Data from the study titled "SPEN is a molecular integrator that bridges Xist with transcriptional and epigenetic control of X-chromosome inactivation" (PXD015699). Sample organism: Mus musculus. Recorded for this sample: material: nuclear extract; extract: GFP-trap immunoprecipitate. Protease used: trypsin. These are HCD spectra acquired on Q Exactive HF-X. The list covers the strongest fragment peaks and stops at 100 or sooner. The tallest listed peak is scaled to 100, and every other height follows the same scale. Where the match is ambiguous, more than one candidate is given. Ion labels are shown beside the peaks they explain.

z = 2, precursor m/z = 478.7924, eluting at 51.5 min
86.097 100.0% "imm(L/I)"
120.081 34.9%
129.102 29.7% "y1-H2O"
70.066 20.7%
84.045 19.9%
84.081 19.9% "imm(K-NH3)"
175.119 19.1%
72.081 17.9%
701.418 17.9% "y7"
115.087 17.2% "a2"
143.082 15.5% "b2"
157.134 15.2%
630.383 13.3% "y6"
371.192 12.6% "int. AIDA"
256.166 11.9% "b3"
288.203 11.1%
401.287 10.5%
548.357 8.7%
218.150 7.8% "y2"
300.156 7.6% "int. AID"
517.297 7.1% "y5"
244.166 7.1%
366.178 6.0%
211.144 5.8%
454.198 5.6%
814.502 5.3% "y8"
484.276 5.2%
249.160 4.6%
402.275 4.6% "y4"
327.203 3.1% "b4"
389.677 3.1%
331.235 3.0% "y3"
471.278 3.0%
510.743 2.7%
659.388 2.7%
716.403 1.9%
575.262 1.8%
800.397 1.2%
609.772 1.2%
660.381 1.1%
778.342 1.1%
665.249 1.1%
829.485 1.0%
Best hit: AALAIDAIAK
Reliability: 0.99
PTMs: none; Calculated mass: 955.5702 Da; Precursor error: +0.0 ppm; Backbone bonds with an ion: 7 of 9; Observed mass: 955.570 Da; Order not shown by the fragments: A9-K10